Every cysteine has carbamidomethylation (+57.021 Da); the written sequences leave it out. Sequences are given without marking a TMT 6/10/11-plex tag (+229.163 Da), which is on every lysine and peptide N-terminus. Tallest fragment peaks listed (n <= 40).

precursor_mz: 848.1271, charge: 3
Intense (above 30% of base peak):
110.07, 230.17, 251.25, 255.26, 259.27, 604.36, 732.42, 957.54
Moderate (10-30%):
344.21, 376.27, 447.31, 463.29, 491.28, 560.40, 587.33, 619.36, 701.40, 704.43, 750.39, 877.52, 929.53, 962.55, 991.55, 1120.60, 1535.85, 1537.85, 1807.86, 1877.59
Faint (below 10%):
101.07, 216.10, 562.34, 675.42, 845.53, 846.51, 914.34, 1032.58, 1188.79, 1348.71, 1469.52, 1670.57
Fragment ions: {"y1": 376.27, "y2": 447.31, "y3": 560.40, "y4": 675.42, "y6": 877.52, "y7": 991.55, "y8": 1120.60, "b1": 344.21, "b2": 491.28, "b3": 604.36, "b4": 732.42, "b6": 957.54, "b3-NH3": 587.33, "a2": 463.29, "a4": 704.43, "a6": 929.53, "int. TN": 216.10, "imm. Q": 101.07, "imm. H": 110.07, "intact tag": 230.17}
Candidate: NFIQPQHTNIENTTDLAK [0.99]
Modifications: only the fixed ones
Molecular formula: C106[13C]8H182N28[15N]2O35
Theoretical neutral mass: 2541.3593 Da
Share of listed intensity explained: 59%
Backbone bonds with an ion: 12 of 17
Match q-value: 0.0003
Residues the ladder does not order: P5-Q6, H7-I10
Likely also present: TQQYVIIGGEK, charge 2, m/z 847.50; its peaks: y3 562.34, y4 619.36, b4 750.39, y6 845.53, b6 962.55

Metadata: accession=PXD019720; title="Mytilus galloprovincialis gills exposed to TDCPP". Sample: Mytilus galloprovincialis. Sample details: run type: fraction series; material: gills; mixed conditions: control, solvent control (acetone) and TDCPP 10 µg/L at 7 and 28 days; extract: high pH reversed-phase peptide fraction; fraction: fraction 5. The sample was digested using trypsin. Instrument used: LTQ Orbitrap Elite.